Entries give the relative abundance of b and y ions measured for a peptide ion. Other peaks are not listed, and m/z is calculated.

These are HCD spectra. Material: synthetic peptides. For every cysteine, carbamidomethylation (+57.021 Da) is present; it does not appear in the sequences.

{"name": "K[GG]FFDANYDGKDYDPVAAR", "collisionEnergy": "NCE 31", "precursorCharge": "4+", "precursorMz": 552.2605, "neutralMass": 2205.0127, "mz_values": [175.119, 246.156, 257.161, 317.193, 326.658, 362.177, 390.214, 416.262, 500.730, 513.314, 517.767, 537.282, 546.278, 603.791, 628.341, 652.309, 685.323, 708.315, 723.346, 742.344, 777.863, 789.847, 791.405, 835.376, 837.389, 847.360, 895.886, 906.432, 1000.452, 1115.479], "intensity_values": [170, 90, 460, 999, 10, 20, 170, 300, 10, 899, 40, 140, 200, 300, 80, 190, 170, 50, 240, 60, 10, 60, 90, 10, 240, 290, 20, 150, 20, 10], "label": ["y1", "y2", "y5++", "y3", "b4++", "b5++", "b2", "y4", "b7++", "y5", "y9++", "b3", "y10++", "y11++", "y6", "b4", "y12++", "b11++", "b5", "y13++", "y14++", "b12++", "y7", "y15++", "b6", "b13++", "b14++", "y8", "b7", "b8"]}

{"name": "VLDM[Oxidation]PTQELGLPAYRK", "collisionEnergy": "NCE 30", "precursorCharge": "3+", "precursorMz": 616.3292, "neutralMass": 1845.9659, "mz_values": [213.160, 303.214, 317.687, 328.187, 466.277, 475.222, 537.314, 587.833, 634.367, 638.356, 673.323, 686.883, 747.451, 760.401, 801.381, 804.473, 817.914, 874.456, 917.557, 930.424, 1046.599, 1100.529, 1174.658, 1275.706, 1372.758], "intensity_values": [120, 20, 350, 110, 40, 70, 90, 30, 999, 30, 20, 430, 70, 90, 40, 340, 150, 40, 110, 90, 90, 60, 30, 20, 40], "label": ["b2", "y2", "y5++", "b3", "y3", "b4", "y4", "y10++", "y5", "y11++", "b6", "y12++", "y6", "y13++", "b7", "y7", "y14++", "y15++", "y8", "b8", "y9", "b10", "y10", "y11", "y12"]}

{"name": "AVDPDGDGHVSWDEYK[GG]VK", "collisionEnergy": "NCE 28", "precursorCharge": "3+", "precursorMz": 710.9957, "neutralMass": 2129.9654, "mz_values": [147.113, 171.113, 246.181, 286.140, 488.319, 541.269, 651.382, 702.849, 731.360, 780.425, 788.873, 817.384, 874.897, 895.452, 923.424, 980.937, 1081.531, 1168.563, 1267.632, 1404.691], "intensity_values": [50, 280, 40, 180, 50, 20, 50, 40, 70, 70, 20, 240, 180, 90, 999, 519, 80, 230, 80, 20], "label": ["y1", "b2", "y2", "b3", "y3", "y7++", "y4", "y10++", "y11++", "y5", "y12++", "y13++", "y14++", "y6", "y15++", "y16++", "y7", "y8", "y9", "y10"]}

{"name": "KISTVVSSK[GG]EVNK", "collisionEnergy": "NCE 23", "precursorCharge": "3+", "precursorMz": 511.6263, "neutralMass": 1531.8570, "mz_values": [147.113, 261.156, 314.705, 358.221, 366.206, 409.722, 453.238, 489.267, 502.772, 529.334, 587.327, 602.830, 628.403, 636.862, 646.346, 693.883, 702.888, 715.435, 731.405, 818.437, 905.469, 1004.537], "intensity_values": [120, 190, 170, 180, 120, 320, 589, 290, 140, 999, 100, 310, 549, 160, 220, 160, 340, 260, 170, 280, 659, 120], "label": ["y1", "y2", "b6++", "b7++", "y5++", "y6++", "y7++", "y4", "y8++", "b5", "b10++", "y10++", "b6", "b11++", "y11++", "b12++", "y12++", "b7", "y5", "y6", "y7", "y8"]}

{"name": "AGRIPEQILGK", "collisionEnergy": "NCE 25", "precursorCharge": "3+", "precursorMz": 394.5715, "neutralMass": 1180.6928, "mz_values": [129.066, 147.113, 199.629, 204.134, 215.655, 248.156, 279.684, 285.167, 312.677, 317.218, 376.706, 392.732, 398.251, 430.302, 433.248, 527.324, 555.835, 558.361, 624.346, 687.404, 752.405, 784.456, 865.489], "intensity_values": [20, 230, 30, 979, 70, 639, 30, 290, 490, 999, 490, 160, 869, 819, 120, 70, 589, 440, 669, 120, 549, 60, 90], "label": ["b2", "y1", "b4++", "y2", "y4++", "b5++", "y5++", "b3", "b6++", "y3", "b7++", "y7++", "b4", "y4", "b8++", "y9++", "y10++", "y5", "b6", "y6", "b7", "y7", "b8"]}

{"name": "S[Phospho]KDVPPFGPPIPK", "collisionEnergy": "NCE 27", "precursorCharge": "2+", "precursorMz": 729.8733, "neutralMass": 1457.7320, "mz_values": [147.113, 244.166, 411.128, 475.279, 510.196, 524.813, 551.355, 608.377, 646.374, 852.498, 908.391, 949.551, 1048.619, 1163.646, 1215.581], "intensity_values": [10, 210, 30, 80, 150, 20, 50, 50, 10, 100, 10, 999, 190, 110, 50], "label": ["y1", "y2", "b3", "y9++", "b4", "y10++", "y5", "y6", "y12++", "y8", "b8", "y9", "y10", "y11", "b11"]}

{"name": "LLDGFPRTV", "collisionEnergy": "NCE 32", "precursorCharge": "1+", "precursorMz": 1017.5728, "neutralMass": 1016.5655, "mz_values": [227.175, 399.224, 472.288, 619.356, 676.378, 791.405, 799.446, 900.494], "intensity_values": [10, 20, 80, 10, 999, 30, 50, 20], "label": ["b2", "b4", "y4", "y5", "y6", "y7", "b7", "b8"]}

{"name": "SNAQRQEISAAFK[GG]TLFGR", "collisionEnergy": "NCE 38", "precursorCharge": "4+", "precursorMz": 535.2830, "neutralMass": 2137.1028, "mz_values": [175.119, 202.082, 232.140, 273.119, 279.143, 379.209, 407.694, 418.243, 485.265, 491.777, 492.293, 527.296, 543.270, 557.279, 593.341, 655.338, 685.338, 814.380, 835.478, 927.464, 982.547, 1014.496, 1053.584, 1085.533, 1124.621, 1156.571, 1211.653, 1303.639], "intensity_values": [120, 270, 210, 70, 20, 460, 30, 60, 10, 100, 440, 40, 20, 50, 999, 20, 50, 210, 300, 50, 210, 20, 100, 20, 30, 30, 50, 10], "label": ["y1", "b2", "y2", "b3", "b5++", "y3", "b7++", "y6++", "y12+++", "y7++", "y4", "y8++", "b10++", "b5", "y5", "b17+++", "b6", "b7", "y6", "b8", "y7", "b9", "y8", "b10", "y9", "b11", "y10", "b12"]}

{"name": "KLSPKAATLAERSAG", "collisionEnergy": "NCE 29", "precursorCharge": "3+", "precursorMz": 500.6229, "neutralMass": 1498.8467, "mz_values": [147.076, 242.186, 295.648, 329.218, 348.724, 352.190, 399.248, 402.714, 426.271, 455.790, 491.308, 519.252, 537.799, 554.366, 586.325, 590.289, 625.403, 629.841, 686.383, 696.440, 703.373, 797.488, 804.421, 875.458, 946.495, 1074.590, 1171.643], "intensity_values": [30, 100, 40, 110, 70, 80, 40, 20, 40, 50, 20, 310, 100, 90, 310, 999, 50, 579, 340, 60, 380, 60, 260, 130, 110, 20, 10], "label": ["y2", "b2", "y6++", "b3", "b7++", "y7++", "b8++", "y8++", "b4", "b9++", "b10++", "y5", "y11++", "b5", "y12++", "y6", "b6", "y13++", "y14++", "b7", "y7", "b8", "y8", "y9", "y10", "y11", "y12"]}

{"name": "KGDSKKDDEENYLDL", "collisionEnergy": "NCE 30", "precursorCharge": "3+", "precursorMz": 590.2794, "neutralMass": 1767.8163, "mz_values": [132.102, 186.124, 247.129, 301.151, 360.213, 388.183, 502.238, 516.278, 566.759, 623.781, 691.328, 705.313, 759.400, 761.855, 819.368, 874.427], "intensity_values": [589, 50, 749, 70, 30, 20, 40, 100, 100, 509, 280, 999, 30, 440, 470, 30], "label": ["y1", "b2", "y2", "b3", "y3", "b4", "b9++", "b5", "b10++", "b11++", "y11++", "b12++", "b7", "b13++", "b14++", "b8"]}

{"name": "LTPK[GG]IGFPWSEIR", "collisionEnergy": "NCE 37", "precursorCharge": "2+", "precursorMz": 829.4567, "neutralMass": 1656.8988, "mz_values": [175.119, 215.139, 288.203, 417.246, 504.278, 554.330, 673.864, 690.357, 722.391, 787.410, 934.478, 991.500, 1104.584, 1346.722, 1443.774], "intensity_values": [100, 30, 200, 20, 50, 30, 20, 40, 280, 619, 140, 999, 799, 140, 170], "label": ["y1", "b2", "y2", "y3", "y4", "b4", "y10++", "y5", "y11++", "y6", "y7", "y8", "y9", "y10", "y11"]}

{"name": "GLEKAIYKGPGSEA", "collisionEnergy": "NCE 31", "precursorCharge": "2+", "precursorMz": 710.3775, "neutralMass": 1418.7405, "mz_values": [171.113, 300.155, 428.250, 460.204, 499.287, 517.225, 560.803, 601.332, 612.372, 625.325, 645.320, 665.854, 775.435, 808.384, 921.468, 960.551, 992.505, 1120.600, 1249.642], "intensity_values": [440, 170, 130, 370, 709, 749, 450, 70, 410, 220, 460, 180, 180, 829, 649, 130, 999, 250, 100], "label": ["b2", "b3", "b4", "y5", "b5", "y6", "y11++", "b12++", "b6", "y12++", "y7", "b13++", "b7", "y8", "y9", "b9", "y10", "y11", "y12"]}

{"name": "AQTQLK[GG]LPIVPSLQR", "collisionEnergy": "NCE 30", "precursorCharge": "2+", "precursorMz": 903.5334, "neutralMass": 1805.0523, "mz_values": [175.119, 200.103, 301.151, 303.178, 429.209, 503.294, 542.293, 600.346, 689.432, 699.415, 784.431, 803.986, 812.499, 897.515, 909.552, 1022.636, 1107.652, 1206.720, 1264.774, 1377.858, 1505.916, 1606.964], "intensity_values": [30, 100, 40, 20, 60, 10, 100, 390, 10, 130, 80, 10, 30, 120, 999, 370, 20, 40, 180, 70, 10, 10], "label": ["y1", "b2", "b3", "y2", "b4", "y4", "b5", "y5", "y11++", "y6", "b6", "y13++", "y7", "b7", "y8", "y9", "b9", "b10", "y10", "y11", "y12", "y13"]}

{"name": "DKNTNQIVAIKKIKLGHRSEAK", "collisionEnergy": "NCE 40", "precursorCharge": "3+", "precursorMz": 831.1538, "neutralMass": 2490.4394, "mz_values": [147.113, 218.150, 244.129, 347.193, 358.172, 459.220, 590.326, 633.886, 727.385, 784.406, 839.528, 897.490, 1025.585, 1138.669, 1266.764, 1394.859], "intensity_values": [999, 899, 290, 200, 170, 60, 100, 90, 170, 430, 120, 689, 529, 390, 260, 120], "label": ["y1", "y2", "b2", "y3", "b3", "b4", "y5", "y11++", "y6", "y7", "y15++", "y8", "y9", "y10", "y11", "y12"]}